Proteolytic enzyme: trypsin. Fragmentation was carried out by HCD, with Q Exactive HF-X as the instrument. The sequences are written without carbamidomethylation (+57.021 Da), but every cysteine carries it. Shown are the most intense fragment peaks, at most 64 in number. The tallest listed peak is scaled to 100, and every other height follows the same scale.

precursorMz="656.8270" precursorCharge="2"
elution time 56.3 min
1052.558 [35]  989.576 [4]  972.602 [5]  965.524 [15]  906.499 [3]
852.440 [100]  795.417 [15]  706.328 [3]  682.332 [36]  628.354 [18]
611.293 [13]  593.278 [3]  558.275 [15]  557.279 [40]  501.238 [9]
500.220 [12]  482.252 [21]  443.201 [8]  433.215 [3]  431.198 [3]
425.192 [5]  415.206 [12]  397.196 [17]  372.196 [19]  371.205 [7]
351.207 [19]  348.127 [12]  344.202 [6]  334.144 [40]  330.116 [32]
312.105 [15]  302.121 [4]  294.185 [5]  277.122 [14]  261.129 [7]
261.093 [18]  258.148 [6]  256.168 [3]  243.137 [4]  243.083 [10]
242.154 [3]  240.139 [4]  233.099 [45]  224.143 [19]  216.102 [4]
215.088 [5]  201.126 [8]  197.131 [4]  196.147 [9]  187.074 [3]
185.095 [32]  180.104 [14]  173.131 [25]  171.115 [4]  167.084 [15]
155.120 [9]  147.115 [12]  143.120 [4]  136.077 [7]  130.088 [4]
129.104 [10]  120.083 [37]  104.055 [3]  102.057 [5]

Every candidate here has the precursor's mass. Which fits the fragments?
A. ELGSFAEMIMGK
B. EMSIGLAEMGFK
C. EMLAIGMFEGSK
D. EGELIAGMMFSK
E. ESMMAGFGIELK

The peptide is EMSIGLAEMGFK (B).

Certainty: confident, 99%
Annotation:
147.12,y1
294.19,y2
351.21,y3
482.25,y4
611.29,y5
682.33,y6
795.42,y7
852.44,y8
965.52,y9
1052.56,y10
261.09,b2
348.13,b3
129.10,y1-H2O
130.09,y1-NH3
593.28,y5-H2O
243.08,b2-H2O
330.12,b3-H2O
443.20,b4-H2O
500.22,b5-H2O
102.06,a1
233.10,a2
143.12,IG-CO internal
171.12,IG internal
173.13,SI-CO internal
201.13,SI internal
240.14,SIG-H2O internal
242.15,GLA internal
258.15,SIG internal
104.06,imm. M
120.08,imm. F